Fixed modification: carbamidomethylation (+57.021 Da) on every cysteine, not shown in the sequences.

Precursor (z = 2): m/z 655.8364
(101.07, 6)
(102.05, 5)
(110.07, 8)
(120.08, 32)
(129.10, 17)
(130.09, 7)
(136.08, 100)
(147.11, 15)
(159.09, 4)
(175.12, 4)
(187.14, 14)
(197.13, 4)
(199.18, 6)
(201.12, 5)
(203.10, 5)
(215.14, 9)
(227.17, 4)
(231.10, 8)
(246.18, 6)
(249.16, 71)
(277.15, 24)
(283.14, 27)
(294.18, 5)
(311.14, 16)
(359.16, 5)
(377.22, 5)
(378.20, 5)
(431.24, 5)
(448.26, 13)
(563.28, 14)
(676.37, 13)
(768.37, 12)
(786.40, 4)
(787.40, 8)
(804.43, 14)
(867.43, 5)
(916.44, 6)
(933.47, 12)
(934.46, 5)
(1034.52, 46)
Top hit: YLTEQIDAMVK
Match probability: 0.99
Calculated monoisotopic mass: 1309.6588 Da
Precursor mass error: -0.4 ppm
Bonds covered: 9 of 10
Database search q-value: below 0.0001
Marked peaks:
(101.07, 6) = Q immonium
(102.05, 5) = E immonium
(110.07, 8) = n/a
(120.08, 32) = n/a
(129.10, 17) = y1-H2O
(130.09, 7) = y1-NH3
(136.08, 100) = Y immonium
(147.11, 15) = y1
(159.09, 4) = n/a
(175.12, 4) = n/a
(187.14, 14) = internal-LT-CO
(197.13, 4) = internal-LT-H2O
(199.18, 6) = n/a
(201.12, 5) = n/a
(203.10, 5) = internal-TE-CO
(215.14, 9) = internal-LT
(227.17, 4) = n/a
(231.10, 8) = internal-TE
(246.18, 6) = y2
(249.16, 71) = a2
(277.15, 24) = b2
(283.14, 27) = n/a
(294.18, 5) = n/a
(311.14, 16) = n/a
(359.16, 5) = internal-TEQ
(377.22, 5) = y3
(378.20, 5) = b3
(431.24, 5) = n/a
(448.26, 13) = y4
(563.28, 14) = y5
(676.37, 13) = y6
(768.37, 12) = n/a
(786.40, 4) = n/a
(787.40, 8) = y7-NH3
(804.43, 14) = y7
(867.43, 5) = n/a
(916.44, 6) = b8-H2O
(933.47, 12) = y8
(934.46, 5) = n/a
(1034.52, 46) = y9

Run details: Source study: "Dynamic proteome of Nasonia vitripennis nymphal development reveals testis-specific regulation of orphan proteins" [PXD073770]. The biological source of the sample is Nasonia vitripennis. The proteins were cleaved with trypsin. Acquisition was done on Q Exactive HF.